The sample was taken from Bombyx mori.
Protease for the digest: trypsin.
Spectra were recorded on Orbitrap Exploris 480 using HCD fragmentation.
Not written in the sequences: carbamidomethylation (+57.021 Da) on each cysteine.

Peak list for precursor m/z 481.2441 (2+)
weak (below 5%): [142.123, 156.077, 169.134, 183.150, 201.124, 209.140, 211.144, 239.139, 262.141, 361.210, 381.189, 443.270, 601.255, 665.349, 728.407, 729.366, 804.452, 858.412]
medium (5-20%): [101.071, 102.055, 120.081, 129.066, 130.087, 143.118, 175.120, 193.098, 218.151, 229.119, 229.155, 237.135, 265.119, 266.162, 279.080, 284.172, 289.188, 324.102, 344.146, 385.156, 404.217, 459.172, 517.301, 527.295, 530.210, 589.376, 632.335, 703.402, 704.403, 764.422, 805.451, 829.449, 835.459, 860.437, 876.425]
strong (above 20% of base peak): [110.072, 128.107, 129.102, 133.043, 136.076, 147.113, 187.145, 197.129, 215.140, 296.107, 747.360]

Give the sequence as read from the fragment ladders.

A precursor at m/z 481.2441 with charge 2+ means a neutral mass of 960.474 Da.

Take water plus a proton (19.018) as the start and read the y series from the C-terminus:
y1 147.113: +128.095 = K
y2 218.151: +71.038 = A
y3 289.188: +71.037 = A
y4 404.217: +115.029 = D
y5 517.301: +113.084 = L/I
y7 747.360: +230.059 = a mass that would fit D + D
y8 860.437: +113.077 = L/I
Step from the final y ion to the whole peptide (MH+): 101.04 = T

Partial sequence: TL[230.059]LDAAK. Read L as L or I.

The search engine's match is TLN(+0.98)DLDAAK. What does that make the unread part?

The gap of 230.059 is N(+0.98)D, calculated 230.054.
Peptide mass: 960.476 Da (calculated).

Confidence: firm
Fragment matches: 187.145 [a2], 129.102 [y1-H2O], 747.360 [y7], 147.113 [y1], 197.129 [b2-H2O], 215.140 [b2], 130.087 [y1-NH3], 289.188 [y3], 218.151 [y2], 459.172 [int. N(+0.98)DLD], 517.301 [y5], 404.217 [y4], 344.146 [int. LN(+0.98)D], 860.437 [y8], 201.124 [y2-NH3]